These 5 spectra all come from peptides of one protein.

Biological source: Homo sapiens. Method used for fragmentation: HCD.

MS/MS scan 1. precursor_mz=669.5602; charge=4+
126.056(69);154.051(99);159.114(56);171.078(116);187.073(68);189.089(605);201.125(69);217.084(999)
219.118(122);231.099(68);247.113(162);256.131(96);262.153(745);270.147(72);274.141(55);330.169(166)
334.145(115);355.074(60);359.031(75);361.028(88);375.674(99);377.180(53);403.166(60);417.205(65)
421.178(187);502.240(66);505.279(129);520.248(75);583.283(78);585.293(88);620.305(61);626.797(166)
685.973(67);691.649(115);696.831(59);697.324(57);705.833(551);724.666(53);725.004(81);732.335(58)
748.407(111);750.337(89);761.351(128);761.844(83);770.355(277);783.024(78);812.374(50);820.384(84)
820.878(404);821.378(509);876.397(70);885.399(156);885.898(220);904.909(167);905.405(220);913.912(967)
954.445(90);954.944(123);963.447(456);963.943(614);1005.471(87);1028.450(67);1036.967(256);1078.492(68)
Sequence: SEISSVM(+15.99)VGETEASSSSQDKDKDSR (near certain, 99%)
Fragment ions:
126.056(69) [none];154.051(99) [none];159.114(56) [none];171.078(116) [none];187.073(68) [internal GE];189.089(605) [a2+];201.125(69) [internal IS];217.084(999) [b2+]
219.118(122) [internal VM(+15.99)-CO];231.099(68) [internal ET];247.113(162) [internal VM(+15.99)];256.131(96) [internal SSV-H2O];262.153(745) [y2+];270.147(72) [none];274.141(55) [internal SSV];330.169(166) [b3+]
334.145(115) [internal SVM(+15.99)];355.074(60) [none];359.031(75) [none];361.028(88) [none];375.674(99) [none];377.180(53) [y3+];403.166(60) [none];417.205(65) [b4+]
421.178(187) [internal SSVM(+15.99)];502.240(66) [none];505.279(129) [y4+];520.248(75) [none];583.283(78) [y10++];585.293(88) [b6-H2O+];620.305(61) [y5+];626.797(166) [y11++]
685.973(67) [none];691.649(115) [y19+++];696.831(59) [y13-H2O++];697.324(57) [y13-NH3++];705.833(551) [y13++];724.666(53) [y20+++];725.004(81) [y20+++ 13C];732.335(58) [b7-H2O+]
748.407(111) [y6+];750.337(89) [b7+];761.351(128) [y14-H2O++];761.844(83) [y14-NH3++];770.355(277) [y14++];783.024(78) [none];812.374(50) [y15-NH3++];820.384(84) [y23+++]
820.878(404) [y15++];821.378(509) [y15++ 13C];876.397(70) [y16-H2O++];885.399(156) [y16++];885.898(220) [y16++ 13C];904.909(167) [y17-H2O++];905.405(220) [y17-NH3++];913.912(967) [y17++]
954.445(90) [y18-H2O++];954.944(123) [y18-NH3++];963.447(456) [y18++];963.943(614) [y18++ 13C];1005.471(87) [none];1028.450(67) [b20++];1036.967(256) [y19++];1078.492(68) [none]

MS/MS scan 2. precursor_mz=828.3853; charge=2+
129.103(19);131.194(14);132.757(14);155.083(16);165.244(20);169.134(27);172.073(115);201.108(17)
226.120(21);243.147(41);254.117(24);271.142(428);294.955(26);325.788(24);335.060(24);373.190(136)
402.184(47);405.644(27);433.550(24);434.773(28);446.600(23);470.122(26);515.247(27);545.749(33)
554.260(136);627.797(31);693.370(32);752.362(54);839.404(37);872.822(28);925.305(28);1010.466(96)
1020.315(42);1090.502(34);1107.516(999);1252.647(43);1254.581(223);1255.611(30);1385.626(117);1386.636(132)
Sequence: NGVMFPGNSPSYTER (near certain, 99%)
Fragment ions:
129.103(19) [none];131.194(14) [none];132.757(14) [none];155.083(16) [internal PG];165.244(20) [none];169.134(27) [none];172.073(115) [b2+];201.108(17) [none]
226.120(21) [none];243.147(41) [a3+];254.117(24) [b3-NH3+];271.142(428) [b3+];294.955(26) [none];325.788(24) [none];335.060(24) [none];373.190(136) [none]
402.184(47) [b4+];405.644(27) [none];433.550(24) [none];434.773(28) [none];446.600(23) [none];470.122(26) [none];515.247(27) [none];545.749(33) [y10-NH3++]
554.260(136) [y10++];627.797(31) [y11++];693.370(32) [none];752.362(54) [y6+];839.404(37) [y7+];872.822(28) [none];925.305(28) [none];1010.466(96) [y9+]
1020.315(42) [none];1090.502(34) [none];1107.516(999) [y10+];1252.647(43) [none];1254.581(223) [y11+];1255.611(30) [none];1385.626(117) [y12+];1386.636(132) [y12+ 13C]

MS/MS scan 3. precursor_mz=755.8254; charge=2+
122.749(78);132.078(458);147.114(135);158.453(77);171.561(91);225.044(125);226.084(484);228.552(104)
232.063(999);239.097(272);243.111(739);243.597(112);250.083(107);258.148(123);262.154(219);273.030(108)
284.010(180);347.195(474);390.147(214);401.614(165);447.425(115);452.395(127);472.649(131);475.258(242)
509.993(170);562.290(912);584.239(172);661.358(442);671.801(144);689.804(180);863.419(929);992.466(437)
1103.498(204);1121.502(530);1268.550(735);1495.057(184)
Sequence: NQM(+15.99)EESDVSQAEK (near certain, 99%)
Fragment ions:
122.749(78) [none];132.078(458) [none];147.114(135) [y1+];158.453(77) [none];171.561(91) [none];225.044(125) [none];226.084(484) [b2-NH3+];228.552(104) [none]
232.063(999) [none];239.097(272) [none];243.111(739) [b2+];243.597(112) [none];250.083(107) [none];258.148(123) [y2-H2O+];262.154(219) [none];273.030(108) [none]
284.010(180) [none];347.195(474) [y3+];390.147(214) [b3+];401.614(165) [none];447.425(115) [none];452.395(127) [none];472.649(131) [none];475.258(242) [y4+]
509.993(170) [none];562.290(912) [y5+];584.239(172) [b5-CH4SO+];661.358(442) [y6+];671.801(144) [none];689.804(180) [y12-H2O++];863.419(929) [y8+];992.466(437) [y9+]
1103.498(204) [y10-H2O+];1121.502(530) [y10+];1268.550(735) [y11+];1495.057(184) [none]

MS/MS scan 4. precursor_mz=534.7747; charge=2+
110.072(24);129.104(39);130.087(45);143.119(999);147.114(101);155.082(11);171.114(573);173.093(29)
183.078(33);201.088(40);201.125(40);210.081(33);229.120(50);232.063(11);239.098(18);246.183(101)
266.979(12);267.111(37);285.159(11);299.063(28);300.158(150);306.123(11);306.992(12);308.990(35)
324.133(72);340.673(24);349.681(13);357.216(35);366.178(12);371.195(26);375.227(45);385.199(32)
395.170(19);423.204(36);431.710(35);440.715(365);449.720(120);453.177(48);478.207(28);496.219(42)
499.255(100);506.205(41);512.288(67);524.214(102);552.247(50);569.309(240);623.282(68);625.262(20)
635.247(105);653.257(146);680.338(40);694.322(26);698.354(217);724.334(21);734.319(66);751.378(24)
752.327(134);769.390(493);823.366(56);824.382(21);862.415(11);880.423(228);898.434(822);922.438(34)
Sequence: AVEAEGHEVK (near certain, 99%)
Fragment ions:
110.072(24) [H immonium];129.104(39) [y1-H2O+];130.087(45) [y1-NH3+];143.119(999) [a2+];147.114(101) [y1+];155.082(11) [none];171.114(573) [b2+];173.093(29) [internal EA-CO]
183.078(33) [internal EA-H2O];201.088(40) [internal EA];201.125(40) [internal VE-CO];210.081(33) [none];229.120(50) [internal VE];232.063(11) [none];239.098(18) [none];246.183(101) [y2+]
266.979(12) [none];267.111(37) [internal HE];285.159(11) [y5++];299.063(28) [none];300.158(150) [b3+];306.123(11) [internal EGH-H2O];306.992(12) [none];308.990(35) [none]
324.133(72) [internal EGH];340.673(24) [y6-H2O++];349.681(13) [y6++];357.216(35) [y3-H2O+];366.178(12) [internal HEV];371.195(26) [b4+];375.227(45) [y3+];385.199(32) [y7++]
395.170(19) [internal AEGH];423.204(36) [internal GHEV];431.710(35) [none];440.715(365) [y8-H2O++];449.720(120) [y8++];453.177(48) [internal EGHE];478.207(28) [none];496.219(42) [none]
499.255(100) [y9++];506.205(41) [none];512.288(67) [y4+];524.214(102) [none];552.247(50) [none];569.309(240) [y5+];623.282(68) [none];625.262(20) [none]
635.247(105) [none];653.257(146) [none];680.338(40) [y6-H2O+];694.322(26) [b7+];698.354(217) [y6+];724.334(21) [none];734.319(66) [none];751.378(24) [y7-H2O+]
752.327(134) [none];769.390(493) [y7+];823.366(56) [b8+];824.382(21) [none];862.415(11) [none];880.423(228) [y8-H2O+];898.434(822) [y8+];922.438(34) [b9+]

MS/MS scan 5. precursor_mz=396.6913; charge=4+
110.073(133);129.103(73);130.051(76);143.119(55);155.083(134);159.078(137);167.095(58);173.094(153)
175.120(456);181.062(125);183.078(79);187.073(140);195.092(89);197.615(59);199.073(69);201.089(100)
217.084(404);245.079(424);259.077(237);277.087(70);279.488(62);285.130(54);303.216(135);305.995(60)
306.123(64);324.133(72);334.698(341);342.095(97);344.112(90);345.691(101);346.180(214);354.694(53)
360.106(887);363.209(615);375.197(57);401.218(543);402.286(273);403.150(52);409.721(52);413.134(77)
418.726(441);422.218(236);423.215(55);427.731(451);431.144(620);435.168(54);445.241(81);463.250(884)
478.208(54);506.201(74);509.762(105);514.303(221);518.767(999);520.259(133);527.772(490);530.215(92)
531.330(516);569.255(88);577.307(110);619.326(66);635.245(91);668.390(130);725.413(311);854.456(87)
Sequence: DEDAVEAEGHEVKR (near certain, 99%)
Fragment ions:
110.073(133) [H immonium];129.103(73) [none];130.051(76) [none];143.119(55) [none];155.083(134) [none];159.078(137) [internal DA-CO];167.095(58) [none];173.094(153) [internal EA-CO]
175.120(456) [y1+];181.062(125) [none];183.078(79) [internal EA-H2O];187.073(140) [internal DA];195.092(89) [none];197.615(59) [none];199.073(69) [none];201.089(100) [internal EA]
217.084(404) [a2+];245.079(424) [b2+];259.077(237) [none];277.087(70) [none];279.488(62) [none];285.130(54) [none];303.216(135) [y2+];305.995(60) [none]
306.123(64) [internal EGH-H2O];324.133(72) [internal EGH];334.698(341) [y5++];342.095(97) [b3-H2O+];344.112(90) [none];345.691(101) [none];346.180(214) [none];354.694(53) [y6-NH3++]
360.106(887) [b3+];363.209(615) [y6++];375.197(57) [none];401.218(543) [none];402.286(273) [y3+];403.150(52) [a4+];409.721(52) [none];413.134(77) [b4-H2O+]
418.726(441) [y7-H2O++];422.218(236) [none];423.215(55) [none];427.731(451) [y7++];431.144(620) [b4+];435.168(54) [none];445.241(81) [none];463.250(884) [y8++]
478.208(54) [none];506.201(74) [none];509.762(105) [none];514.303(221) [y4-NH3+];518.767(999) [y9-H2O++];520.259(133) [none];527.772(490) [y9++];530.215(92) [b5+]
531.330(516) [y4+];569.255(88) [none];577.307(110) [y10++];619.326(66) [none];635.245(91) [none];668.390(130) [y5+];725.413(311) [y6+];854.456(87) [y7+]

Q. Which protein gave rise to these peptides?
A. Serine/threonine-protein phosphatase 4 regulatory subunit 2 (PPP4R2, Q9NY27).

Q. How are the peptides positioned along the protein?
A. NGVMFPGNSPSYTER (151-165), DEDAVEAEGHEVKR (234-247), AVEAEGHEVK (237-246), SEISSVMVGETEASSSSQDKDKDSR (266-290), NQMEESDVSQAEK (344-356).

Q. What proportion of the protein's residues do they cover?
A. Coverage: 67 of 417 residues, 16%.